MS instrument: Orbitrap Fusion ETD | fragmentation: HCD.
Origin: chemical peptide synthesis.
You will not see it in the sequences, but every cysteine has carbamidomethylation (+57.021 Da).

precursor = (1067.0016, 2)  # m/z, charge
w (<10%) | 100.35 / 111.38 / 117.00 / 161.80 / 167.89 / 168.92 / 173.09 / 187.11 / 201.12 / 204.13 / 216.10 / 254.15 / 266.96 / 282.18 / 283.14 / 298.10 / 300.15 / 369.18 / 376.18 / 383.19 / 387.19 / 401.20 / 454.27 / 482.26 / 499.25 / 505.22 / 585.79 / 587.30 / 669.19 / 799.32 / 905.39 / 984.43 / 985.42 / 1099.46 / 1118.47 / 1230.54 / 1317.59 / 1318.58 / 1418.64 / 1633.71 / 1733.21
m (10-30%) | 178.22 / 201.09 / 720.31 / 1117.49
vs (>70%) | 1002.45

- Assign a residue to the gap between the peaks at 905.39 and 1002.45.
  Here the gap is 97.06, a match for proline (P) with its residue mass of 97.05.

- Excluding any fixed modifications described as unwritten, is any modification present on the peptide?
  No, nothing to report.

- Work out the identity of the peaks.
  204.13 [y2 +GK], 376.18 [y4 +GD], 505.22 [y5 +E], 720.31 [y7 +SQ], 905.39 [y9 +GQ], 1002.45 [y10 +P], 1117.49 [y11 +D], 1230.54 [y12 +L], 1317.59 [y13 +S], 1418.64 [y14 +T], 1633.71 [y16 +SQ], 201.09 [b2 +AE], 300.15 [b3 +V], 387.19 [b4 +S], 587.30 [b6 +LS], 187.11 [y2-NH3], 984.43 [y10-H2O], 985.42 [y10-NH3], 1099.46 [y11-H2O], 369.18 [b4-H2O], 482.26 [b5-H2O], 173.09 [a2], 201.12 [internal-SL], 216.10 [internal-SQ], 283.14 [internal-PGQ], 383.19 [internal-LDPG], 1118.47 [y11 iso1], 1318.58 [y13 iso1]

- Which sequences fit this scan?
  AEVSLSQTSLDPGQSQEGDGK
Confidence: confident

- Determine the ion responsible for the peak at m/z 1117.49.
  Ion: y11. m/z: 1117.49. Corresponds to the last 11 residues (DPGQSQEGDGK), charge 1+.

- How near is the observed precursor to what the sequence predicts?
  m/z (calc) = 1067.0007; error = +0.8 ppm.

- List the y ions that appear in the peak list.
  y2, y4, y5, y7, y9, y10, y11, y12, y13, y14 and y16.

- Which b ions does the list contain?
  b2, b3, b4 and b6.